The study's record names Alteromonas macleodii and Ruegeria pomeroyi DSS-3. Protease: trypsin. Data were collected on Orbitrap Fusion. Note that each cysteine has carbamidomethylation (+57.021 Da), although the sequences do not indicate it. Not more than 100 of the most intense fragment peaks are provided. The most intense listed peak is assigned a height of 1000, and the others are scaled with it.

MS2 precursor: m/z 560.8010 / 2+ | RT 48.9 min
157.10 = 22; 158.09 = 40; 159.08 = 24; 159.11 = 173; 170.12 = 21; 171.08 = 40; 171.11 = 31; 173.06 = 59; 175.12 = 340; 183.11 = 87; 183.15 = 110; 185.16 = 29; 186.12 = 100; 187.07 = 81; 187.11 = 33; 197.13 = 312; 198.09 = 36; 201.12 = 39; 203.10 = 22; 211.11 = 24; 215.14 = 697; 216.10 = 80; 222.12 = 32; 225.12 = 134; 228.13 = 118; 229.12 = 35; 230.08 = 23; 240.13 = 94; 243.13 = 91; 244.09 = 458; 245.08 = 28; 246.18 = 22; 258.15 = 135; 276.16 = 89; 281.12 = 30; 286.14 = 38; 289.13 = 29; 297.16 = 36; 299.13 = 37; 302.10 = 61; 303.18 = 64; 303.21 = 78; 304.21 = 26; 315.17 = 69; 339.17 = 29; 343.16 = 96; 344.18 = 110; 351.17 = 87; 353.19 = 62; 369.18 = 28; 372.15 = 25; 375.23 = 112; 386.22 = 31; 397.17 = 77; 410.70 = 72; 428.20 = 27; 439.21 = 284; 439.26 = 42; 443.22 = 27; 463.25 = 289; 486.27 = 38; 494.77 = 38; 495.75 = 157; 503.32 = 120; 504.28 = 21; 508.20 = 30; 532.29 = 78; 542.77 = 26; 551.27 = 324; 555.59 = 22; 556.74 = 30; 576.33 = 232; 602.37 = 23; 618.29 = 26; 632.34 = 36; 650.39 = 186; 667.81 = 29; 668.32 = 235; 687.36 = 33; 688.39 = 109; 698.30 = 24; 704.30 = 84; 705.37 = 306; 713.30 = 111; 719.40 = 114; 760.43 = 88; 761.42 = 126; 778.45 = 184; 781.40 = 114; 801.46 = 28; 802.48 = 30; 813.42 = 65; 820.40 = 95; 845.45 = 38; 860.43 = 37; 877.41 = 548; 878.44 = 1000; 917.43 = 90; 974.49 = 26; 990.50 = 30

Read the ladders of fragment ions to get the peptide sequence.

Precursor m/z 560.8010 at 2+ works out to 1119.587 Da neutral mass.

y ions, from the C-terminus, starting at water plus a proton (19.018):
y2 276.16: +257.14 = tentatively E + K, or R + T, order unknown
y3 375.23: +99.07 = V
y4 503.32: +128.09 = K
y5 650.39: +147.07 = F
y6 778.45: +128.06 = Q
From the final y ion to the whole peptide (MH+): 342.14 = a gap (residues unknown)

The b-ion series, read from the N-terminus, with a start of 1.007 (one proton):
b 244.09: +243.08 = tentatively D + Q, or E + N, or G + W, order unknown
b 343.16: +99.07 = V
b 618.29: +275.13 = tentatively F + Q, or K + M(+15.99), order unknown
b 845.45: +227.16 = tentatively K + V, order unknown
b 974.49: +129.04 = E
Difference between MH+ less water and the last b ion: 128.09 = K

These singly charged ions give only part of the sequence: (243.08 Da)VQFKVEK.

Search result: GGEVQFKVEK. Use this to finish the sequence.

243.08 Da is GGE, whose residues add up to 243.086.
The peptide's calculated mass is 1119.592 Da.

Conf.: 0.99
Peak labels:
a3: 216.10
b3: 244.09
y2-H2O: 258.15
y2: 276.16
a4: 315.17
b4: 343.16
y3: 375.23
y7++: 439.26
y8-H2O++: 494.77
y4: 503.32
y9++: 532.29
b6: 618.29
y5: 650.39
y6-H2O: 760.43
y6-NH3: 761.42
y6: 778.45
b8: 845.45
b9: 974.49